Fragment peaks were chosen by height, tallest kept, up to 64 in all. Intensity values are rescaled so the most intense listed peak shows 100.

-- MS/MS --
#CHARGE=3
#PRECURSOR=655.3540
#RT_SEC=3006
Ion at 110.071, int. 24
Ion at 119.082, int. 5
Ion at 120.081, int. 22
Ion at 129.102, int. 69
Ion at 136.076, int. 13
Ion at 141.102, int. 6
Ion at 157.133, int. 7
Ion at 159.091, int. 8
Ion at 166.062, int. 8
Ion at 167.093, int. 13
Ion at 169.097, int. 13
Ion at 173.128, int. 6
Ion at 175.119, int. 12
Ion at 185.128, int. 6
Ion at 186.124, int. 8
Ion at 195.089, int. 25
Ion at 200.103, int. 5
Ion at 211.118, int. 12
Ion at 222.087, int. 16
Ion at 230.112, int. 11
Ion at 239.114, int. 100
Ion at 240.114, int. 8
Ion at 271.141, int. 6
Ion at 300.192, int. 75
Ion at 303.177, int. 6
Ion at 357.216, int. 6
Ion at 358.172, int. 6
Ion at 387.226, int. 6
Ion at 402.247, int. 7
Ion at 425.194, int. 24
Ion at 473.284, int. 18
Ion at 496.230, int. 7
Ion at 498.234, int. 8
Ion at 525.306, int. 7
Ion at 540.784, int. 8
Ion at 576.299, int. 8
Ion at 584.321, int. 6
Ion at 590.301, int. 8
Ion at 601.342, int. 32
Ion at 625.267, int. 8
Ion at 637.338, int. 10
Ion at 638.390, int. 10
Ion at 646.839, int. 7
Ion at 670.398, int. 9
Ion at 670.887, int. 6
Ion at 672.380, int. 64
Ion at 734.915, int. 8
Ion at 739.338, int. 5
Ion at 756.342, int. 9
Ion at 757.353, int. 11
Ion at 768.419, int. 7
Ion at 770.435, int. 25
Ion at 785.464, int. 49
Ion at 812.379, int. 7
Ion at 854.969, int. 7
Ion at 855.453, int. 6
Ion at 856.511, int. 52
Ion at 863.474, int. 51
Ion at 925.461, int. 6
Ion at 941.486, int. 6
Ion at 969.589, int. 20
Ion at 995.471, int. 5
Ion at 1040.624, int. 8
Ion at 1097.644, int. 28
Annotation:
mz,ion
110.071,H immonium
157.133,internal-AL-CO
159.091,W immonium
175.119,y1
185.128,internal-AL
186.124,internal-GK
200.103,internal-AQ
211.118,a2
239.114,b2
271.141,internal-AQA
303.177,y2
402.247,y3
425.194,b3
473.284,y4
496.230,b4
498.234,b10^2+
584.321,y5-NH3
590.301,b12^2+
601.342,y5
646.839,b13^2+
670.398,y14^2+
672.380,y6
734.915,y15^2+
770.435,y16^2+
785.464,y7
854.969,y17-NH3^2+
863.474,y17^2+
969.589,y9
995.471,b10
1040.624,y10
1097.644,y11
Candidate: THWAEGGKGALALAQAVQR - very strong, 99%
Chemical formula: C86H138N28O25; Calculated monoisotopic mass: 1963.0388 Da; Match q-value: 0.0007; From protein: C-1-tetrahydrofolate synthase, cytoplasmic (MTHFD1, P11586); Protein positions: 786-804; Observed mass: 1963.040 Da; Order not shown by the fragments: T1-H2, G6-K8, L11-A12

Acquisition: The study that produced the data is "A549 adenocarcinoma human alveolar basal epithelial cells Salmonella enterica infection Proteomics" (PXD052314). The study's record names Escherichia coli and Homo sapiens. No digest: the peptides were measured without adding a protease. Instrument and fragmentation method: Orbitrap Exploris 480, HCD.